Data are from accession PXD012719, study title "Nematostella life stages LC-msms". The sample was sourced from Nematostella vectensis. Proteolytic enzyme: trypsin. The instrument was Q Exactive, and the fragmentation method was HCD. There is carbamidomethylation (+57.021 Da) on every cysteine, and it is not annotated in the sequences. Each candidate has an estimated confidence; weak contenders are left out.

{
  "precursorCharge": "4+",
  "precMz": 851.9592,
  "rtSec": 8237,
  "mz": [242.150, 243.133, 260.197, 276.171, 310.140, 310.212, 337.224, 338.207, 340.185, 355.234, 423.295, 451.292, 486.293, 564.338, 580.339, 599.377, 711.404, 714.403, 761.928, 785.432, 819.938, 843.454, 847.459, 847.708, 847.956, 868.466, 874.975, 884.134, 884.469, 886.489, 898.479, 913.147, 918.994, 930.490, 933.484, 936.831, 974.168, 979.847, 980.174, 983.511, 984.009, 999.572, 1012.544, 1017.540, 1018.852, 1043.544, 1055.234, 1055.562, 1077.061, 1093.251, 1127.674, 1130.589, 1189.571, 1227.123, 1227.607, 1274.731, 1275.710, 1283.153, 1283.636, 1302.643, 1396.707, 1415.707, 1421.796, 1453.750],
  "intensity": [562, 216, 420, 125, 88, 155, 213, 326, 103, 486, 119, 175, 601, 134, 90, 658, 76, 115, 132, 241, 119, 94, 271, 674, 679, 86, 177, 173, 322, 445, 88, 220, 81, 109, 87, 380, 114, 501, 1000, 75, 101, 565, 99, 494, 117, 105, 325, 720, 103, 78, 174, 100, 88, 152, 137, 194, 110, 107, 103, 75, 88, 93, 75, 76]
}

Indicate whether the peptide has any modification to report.
None to report.

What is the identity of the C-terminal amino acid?
That is lysine (K).

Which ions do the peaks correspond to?
980.174 y26+++ iso1; 1055.562 y28+++ iso1; 847.956 precursor-NH3++++ iso1; 847.708 precursor-NH3++++; 599.377 y5; 486.293 y4; 999.572 y9; 242.150 b2; 979.847 y26+++; 1017.540 y27+++; 355.234 b3; 886.489 y8; 260.197 y2; 936.831 y25+++; 338.207 b3-NH3; 1055.234 y28+++; 884.469 y23+++ iso1; 847.459 precursor-H2O++++; 785.432 y7; 913.147 y24+++; 243.133 internal-IE; 337.224 b3-H2O; 1274.731 y11; 874.975 y15++; 451.292 b4-NH3; 1127.674 y10; 884.134 y23+++; 564.338 y10++; 761.928 y13++; 276.171 internal-FK; 819.938 b15-H2O++; 714.403 y6; 340.185 internal-LPE; 1077.061 y19++; 984.009 b18-NH3++; 1130.589 b20-H2O++; 580.339 b5-NH3; 933.484 b17-NH3++; 868.466 y8-H2O; 711.404 y12++; 983.511 b9; 1421.796 y12

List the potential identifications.
QLIIEASPMRLPGYSPETFFKLTADLPELK (confidence 99%)

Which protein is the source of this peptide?
Vitellogenin (NEMVEDRAFT_v1g205229, A7S177), residues 1163 to 1192.

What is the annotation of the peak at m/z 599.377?
For m/z 599.377, the assignment is y5: the last 5 residues (LPELK), charge 1+.

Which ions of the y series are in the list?
y2, y4, y5, y6, y7, y8, y9, y10, y11, y12, y13, y15, y19, y23, y24, y25, y26, y27 and y28.

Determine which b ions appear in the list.
b2, b3 and b9.